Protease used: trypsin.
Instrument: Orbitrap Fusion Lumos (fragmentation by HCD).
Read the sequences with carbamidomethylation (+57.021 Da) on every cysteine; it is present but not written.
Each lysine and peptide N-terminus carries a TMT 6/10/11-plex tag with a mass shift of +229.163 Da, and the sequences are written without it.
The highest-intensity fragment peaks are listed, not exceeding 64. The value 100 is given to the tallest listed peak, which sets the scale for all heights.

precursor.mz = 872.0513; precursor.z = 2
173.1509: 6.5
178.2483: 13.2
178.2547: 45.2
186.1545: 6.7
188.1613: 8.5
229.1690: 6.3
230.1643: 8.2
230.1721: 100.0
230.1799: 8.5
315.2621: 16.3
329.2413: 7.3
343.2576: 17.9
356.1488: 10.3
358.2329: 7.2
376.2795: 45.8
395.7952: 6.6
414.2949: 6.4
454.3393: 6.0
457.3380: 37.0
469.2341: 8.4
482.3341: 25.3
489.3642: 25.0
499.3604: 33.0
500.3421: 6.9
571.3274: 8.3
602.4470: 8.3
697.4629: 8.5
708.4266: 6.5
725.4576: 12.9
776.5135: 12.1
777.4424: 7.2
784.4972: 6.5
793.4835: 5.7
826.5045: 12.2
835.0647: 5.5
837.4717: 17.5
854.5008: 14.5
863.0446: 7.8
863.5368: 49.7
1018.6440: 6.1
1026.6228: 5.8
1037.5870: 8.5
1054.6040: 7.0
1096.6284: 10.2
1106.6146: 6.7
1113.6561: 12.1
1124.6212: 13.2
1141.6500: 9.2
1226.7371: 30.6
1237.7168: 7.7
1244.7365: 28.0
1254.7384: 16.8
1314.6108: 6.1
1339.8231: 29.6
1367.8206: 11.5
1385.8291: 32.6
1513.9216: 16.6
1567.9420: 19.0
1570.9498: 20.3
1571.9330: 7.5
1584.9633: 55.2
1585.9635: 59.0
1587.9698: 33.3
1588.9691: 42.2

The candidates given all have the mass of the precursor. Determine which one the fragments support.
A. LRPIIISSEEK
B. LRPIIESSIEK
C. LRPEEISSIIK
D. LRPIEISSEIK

Final answer: C, LRPEEISSIIK. The b and y ion matches total 5 for A, 5 for B, 14 for C and 7 for D.

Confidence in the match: 0.99
Identified fragments: 230.17 = intact tag; 315.26 = a1; 343.26 = b1; 356.15 = internal PEE; 376.28 = y1; 469.23 = internal PEEI; 482.33 = b2-NH3; 489.36 = y2; 499.36 = b2; 571.33 = b8++; 602.45 = y3; 697.46 = a4; 708.43 = b4-NH3; 725.46 = b4; 776.51 = y5; 826.50 = a5; 837.47 = b5-NH3; 854.50 = b5; 863.04 = prec-H2O++; 863.54 = prec-NH3++; 1018.64 = y7; 1037.59 = b7-NH3; 1113.66 = a8; 1124.62 = b8-NH3; 1141.65 = b8; 1226.74 = y9-H2O; 1237.72 = b9-NH3; 1244.74 = y9; 1254.74 = b9; 1339.82 = a10; 1367.82 = b10